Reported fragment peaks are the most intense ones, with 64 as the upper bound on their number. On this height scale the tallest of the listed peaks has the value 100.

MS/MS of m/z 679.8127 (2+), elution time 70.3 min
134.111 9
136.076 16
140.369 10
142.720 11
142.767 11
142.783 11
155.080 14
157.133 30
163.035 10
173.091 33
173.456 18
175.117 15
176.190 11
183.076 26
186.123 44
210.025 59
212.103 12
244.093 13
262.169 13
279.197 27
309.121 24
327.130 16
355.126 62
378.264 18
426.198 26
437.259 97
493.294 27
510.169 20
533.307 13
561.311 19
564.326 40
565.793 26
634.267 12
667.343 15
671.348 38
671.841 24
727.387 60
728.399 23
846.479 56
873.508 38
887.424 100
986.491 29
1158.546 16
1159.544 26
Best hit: EAGDVC[Carbamidomethyl]YADVQK[Label:2H(4)]
Est. probability: 99%
Theoretical neutral mass: 1357.6122 Da
Error: -1.0 ppm
Share of listed intensity explained: 42%
Cleavages seen: 8 of 11
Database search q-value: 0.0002
Source protein: Serine/arginine-rich splicing factor 9 (SRSF9, Q13242)
Neutral mass: 1357.611 Da
Order not shown by the fragments: E1-A2, G3-D4, Q11-K12
Labelled peaks: 279.197 y2, 378.264 y3, 493.294 y4, 564.326 y5, 727.387 y6, 887.424 y7, 986.491 y8, 1158.546 y10, 134.111 y1-17, 262.169 y2-17, 183.076 b2-18, 355.126 b4-18, 173.091 a2, 244.093 internal-AGD, 510.169 internal-C[Carbamidomethyl]YAD, 136.076 Y immonium

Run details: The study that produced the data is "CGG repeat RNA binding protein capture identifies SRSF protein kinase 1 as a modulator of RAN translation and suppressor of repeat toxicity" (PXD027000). Sampled organism(s): Homo sapiens. Recorded for this sample: strain: HEK293T; material: cells; extract: FLAG pull-down of PP7-tagged RNA. Digested with trypsin. Acquired on Orbitrap Fusion with HCD.